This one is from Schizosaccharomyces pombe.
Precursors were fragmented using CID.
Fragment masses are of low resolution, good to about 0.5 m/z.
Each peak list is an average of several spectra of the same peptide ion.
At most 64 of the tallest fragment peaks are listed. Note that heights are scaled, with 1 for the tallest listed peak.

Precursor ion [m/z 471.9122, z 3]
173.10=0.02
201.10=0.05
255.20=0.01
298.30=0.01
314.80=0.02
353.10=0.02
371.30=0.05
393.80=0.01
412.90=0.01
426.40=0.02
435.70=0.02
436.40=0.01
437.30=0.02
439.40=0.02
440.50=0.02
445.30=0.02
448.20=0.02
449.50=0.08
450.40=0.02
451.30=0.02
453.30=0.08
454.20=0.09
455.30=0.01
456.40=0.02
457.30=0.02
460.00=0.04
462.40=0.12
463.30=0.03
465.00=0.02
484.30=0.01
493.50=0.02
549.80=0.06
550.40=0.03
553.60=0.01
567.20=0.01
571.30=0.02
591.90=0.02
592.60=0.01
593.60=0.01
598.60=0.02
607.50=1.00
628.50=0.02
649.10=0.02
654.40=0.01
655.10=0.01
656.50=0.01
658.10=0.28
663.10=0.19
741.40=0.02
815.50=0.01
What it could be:
  VTDIEDLGSVTHK (very strong)
Residues whose order the peaks leave open: E5-D6, S9-K13
Assignments: 571.30 -> y5 | 628.50 -> y6 | 371.30 -> y7^2 | 493.50 -> y9^2 | 549.80 -> y10^2 | 607.50 -> y11^2 | 658.10 -> y12^2 | 201.10 -> b2 | 173.10 -> a2